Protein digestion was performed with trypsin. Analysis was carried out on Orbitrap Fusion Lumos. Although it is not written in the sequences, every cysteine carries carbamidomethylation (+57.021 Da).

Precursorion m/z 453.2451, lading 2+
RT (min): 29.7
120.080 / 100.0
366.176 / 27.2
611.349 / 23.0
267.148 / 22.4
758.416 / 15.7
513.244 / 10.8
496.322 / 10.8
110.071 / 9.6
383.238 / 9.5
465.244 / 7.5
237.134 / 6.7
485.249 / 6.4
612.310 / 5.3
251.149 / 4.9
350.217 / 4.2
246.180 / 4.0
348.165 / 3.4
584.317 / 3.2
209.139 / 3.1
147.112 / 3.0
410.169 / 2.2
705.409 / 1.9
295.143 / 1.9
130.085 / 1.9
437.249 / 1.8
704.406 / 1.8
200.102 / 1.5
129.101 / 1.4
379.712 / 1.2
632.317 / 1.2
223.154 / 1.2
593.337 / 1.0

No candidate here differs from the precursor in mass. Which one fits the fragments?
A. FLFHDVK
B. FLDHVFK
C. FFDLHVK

C, namely FFDLHVK. b and y ions that find a matching peak: 4 for A, 5 for B and 9 for C.

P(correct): 99%
Assignments: 110.071: imm. H, 120.080: imm. F, 129.101: y_1-H2O, 130.085: y_1-NH3, 147.112: y_1, 209.139: internal HV-CO, 223.154: internal LH-CO, 237.134: internal HV, 246.180: y_2, 251.149: internal LH, 267.148: a_2, 295.143: b_2, 350.217: internal LHV, 366.176: internal DLH, 379.712: y_6 2+, 383.238: y_3, 410.169: b_3, 465.244: internal DLHV, 496.322: y_4, 513.244: internal FDLH, 593.337: y_5-H2O, 611.349: y_5, 758.416: y_6